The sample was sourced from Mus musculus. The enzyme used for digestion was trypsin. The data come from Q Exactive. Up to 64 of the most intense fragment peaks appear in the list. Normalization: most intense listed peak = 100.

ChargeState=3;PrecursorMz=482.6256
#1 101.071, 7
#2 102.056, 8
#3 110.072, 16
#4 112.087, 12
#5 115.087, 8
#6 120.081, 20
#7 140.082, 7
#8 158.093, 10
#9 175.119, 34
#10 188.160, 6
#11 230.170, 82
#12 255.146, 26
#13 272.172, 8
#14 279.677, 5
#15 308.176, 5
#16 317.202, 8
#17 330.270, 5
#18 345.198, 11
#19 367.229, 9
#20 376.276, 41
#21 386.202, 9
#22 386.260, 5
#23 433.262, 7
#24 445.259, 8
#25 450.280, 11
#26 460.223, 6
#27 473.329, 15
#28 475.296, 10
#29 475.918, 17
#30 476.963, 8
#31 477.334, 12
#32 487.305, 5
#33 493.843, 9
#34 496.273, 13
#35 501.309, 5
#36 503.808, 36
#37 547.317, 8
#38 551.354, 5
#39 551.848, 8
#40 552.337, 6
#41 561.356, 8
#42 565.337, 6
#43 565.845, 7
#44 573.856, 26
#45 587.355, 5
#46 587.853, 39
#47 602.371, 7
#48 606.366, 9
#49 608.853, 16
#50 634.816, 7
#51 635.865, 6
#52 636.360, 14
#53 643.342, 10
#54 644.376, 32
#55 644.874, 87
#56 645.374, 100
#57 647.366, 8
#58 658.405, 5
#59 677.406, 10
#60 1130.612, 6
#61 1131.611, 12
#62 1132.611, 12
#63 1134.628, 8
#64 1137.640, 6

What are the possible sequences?
[+229.1629]-SQFK[+229.1629]GPAPR [very high, 99%]

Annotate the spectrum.
| m/z | ion |
|---|---|
| 175.119 | y(1) |
| 272.172 | y(2) |
| 501.309 | y(7)^2 |
| 565.337 | y(8)^2 |
| 317.202 | b(1) |
| 445.259 | b(2) |
| 475.296 | b(4)^2 |
| 503.808 | b(5)^2 |
| 552.337 | b(6)^2 |
| 587.853 | b(7)^2 |
| 158.093 | y(1)-NH3 |
| 255.146 | y(2)-NH3 |
| 101.071 | imm Q |
| 112.087 | imm R-NH3 |
| 120.081 | imm F |
| 230.170 | whole tag |